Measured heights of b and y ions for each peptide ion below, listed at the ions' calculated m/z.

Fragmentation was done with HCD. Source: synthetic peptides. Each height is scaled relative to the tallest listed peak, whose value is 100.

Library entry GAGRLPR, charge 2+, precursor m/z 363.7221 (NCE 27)
129.066 46 b2
175.119 100 y1
272.172 46 y2
335.211 7 y6^2+
342.188 43 b4
385.256 43 y3
455.272 28 b5
552.325 9 b6

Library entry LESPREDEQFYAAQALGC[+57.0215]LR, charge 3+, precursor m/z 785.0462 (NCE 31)
175.119 22 y1
243.134 26 b2
288.203 9 y2
330.166 6 b3
409.221 4 y7^2+
427.219 3 b4
448.234 14 y3
478.720 2 b8^2+
505.255 100 y4
542.749 21 b9^2+
616.283 25 b10^2+
618.339 88 y5
689.376 94 y6
697.815 10 b11^2+
733.333 12 b12^2+
768.852 4 b13^2+
817.435 68 y7
827.389 7 b7
868.400 11 b15^2+
888.472 77 y8
956.432 19 b8
959.509 67 y9
1012.486 6 y17^2+
1056.002 14 y18^2+
1084.491 38 b9
1122.572 23 y10
1231.559 43 b10
1269.641 5 y11
1394.622 12 b11
1465.659 12 b12
1536.697 10 b13

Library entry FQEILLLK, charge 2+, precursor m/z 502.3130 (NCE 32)
147.113 100 y1
260.197 36 y2
373.281 27 y3
744.429 64 b6
857.513 16 b7

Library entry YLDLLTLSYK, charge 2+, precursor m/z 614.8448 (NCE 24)
147.113 8 y1
277.155 66 b2
310.176 4 y2
392.182 34 b3
397.208 12 y3
505.266 16 b4
510.292 8 y4
533.313 2 y9^2+
611.340 38 y5
618.350 11 b5
719.397 4 b6
724.424 35 y6
837.508 17 y7
952.535 100 y8
1065.619 12 y9

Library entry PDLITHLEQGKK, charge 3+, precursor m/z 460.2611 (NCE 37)
147.113 56 y1
213.087 100 b2
275.208 16 y2
326.171 62 b3
332.229 24 y3
339.184 16 b6^2+
395.727 2 b7^2+
420.240 42 y7^2+
439.255 10 b4
460.288 26 y4
470.764 32 y8^2+
527.306 10 y9^2+
540.303 9 b5
583.848 10 y10^2+
589.330 49 y5
641.362 15 y11^2+
677.362 13 b6
702.414 75 y6
790.446 2 b7
839.473 41 y7
919.488 2 b8
940.521 60 y8
1053.605 9 y9

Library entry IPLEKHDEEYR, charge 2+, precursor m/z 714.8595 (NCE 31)
175.119 5 y1
211.144 14 b2
324.228 2 b3
338.182 17 y2
424.680 2 y6^2+
453.271 6 b4
467.225 1 y3
488.728 4 y7^2+
553.249 9 y8^2+
581.366 4 b5
596.267 9 y4
609.791 8 y9^2+
658.318 100 y10^2+
711.294 10 y5
848.353 36 y6
976.448 19 y7
1091.537 2 b9
1105.491 14 y8
1218.575 15 y9
1315.628 2 y10

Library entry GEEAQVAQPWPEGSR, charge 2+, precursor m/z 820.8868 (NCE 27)
175.119 1 y1
187.071 9 b2
262.151 1 y2
316.114 9 b3
319.172 7 y3
387.151 8 b4
448.215 2 y4
515.210 10 b5
545.268 34 y5
614.278 18 b6
627.815 2 y11^2+
663.333 1 y12^2+
685.315 14 b7
731.347 4 y6
813.374 18 b8
828.400 100 y7
910.427 1 b9
956.458 25 y8
1027.496 55 y9
1096.506 7 b10
1126.564 21 y10
1254.623 7 y11
1325.660 1 y12